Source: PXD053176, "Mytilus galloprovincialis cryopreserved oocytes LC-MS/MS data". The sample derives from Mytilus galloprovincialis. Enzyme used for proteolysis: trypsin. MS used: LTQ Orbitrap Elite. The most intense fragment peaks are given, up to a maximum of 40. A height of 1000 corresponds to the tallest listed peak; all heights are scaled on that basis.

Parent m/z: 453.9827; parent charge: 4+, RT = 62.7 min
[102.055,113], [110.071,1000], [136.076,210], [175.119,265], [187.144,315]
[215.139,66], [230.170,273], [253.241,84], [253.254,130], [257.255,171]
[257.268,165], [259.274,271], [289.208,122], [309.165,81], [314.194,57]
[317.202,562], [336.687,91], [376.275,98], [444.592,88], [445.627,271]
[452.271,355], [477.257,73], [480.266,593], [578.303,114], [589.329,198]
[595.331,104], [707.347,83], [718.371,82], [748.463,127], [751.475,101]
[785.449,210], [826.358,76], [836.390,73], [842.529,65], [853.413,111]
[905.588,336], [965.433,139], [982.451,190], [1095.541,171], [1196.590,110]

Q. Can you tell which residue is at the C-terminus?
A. Arginine [R].

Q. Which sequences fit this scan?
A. (tmt)-SYHTIEEETYRR
Certainty: confident, 99%

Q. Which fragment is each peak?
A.
175.119: y1 +R
595.331: y4 +TYR
853.413: y6 +EE
982.451: y7 +E
1095.541: y8 +I
1196.590: y9 +T
317.202: b1 +(tmt)-S
480.266: b2 +Y
309.165: b3^2 +H
718.371: b4 +T
314.194: y2-NH3
477.257: y3-NH3
578.303: y4-NH3
707.347: y5-NH3
836.390: y6-NH3
965.433: y7-NH3
289.208: a1
452.271: a2
589.329: a3
187.144: int(TI-CO)
215.139: int(TI)
102.055: imm(E)
110.071: imm(H)
136.076: imm(Y)
230.170: tag ion

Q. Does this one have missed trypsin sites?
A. 1, namely after R11.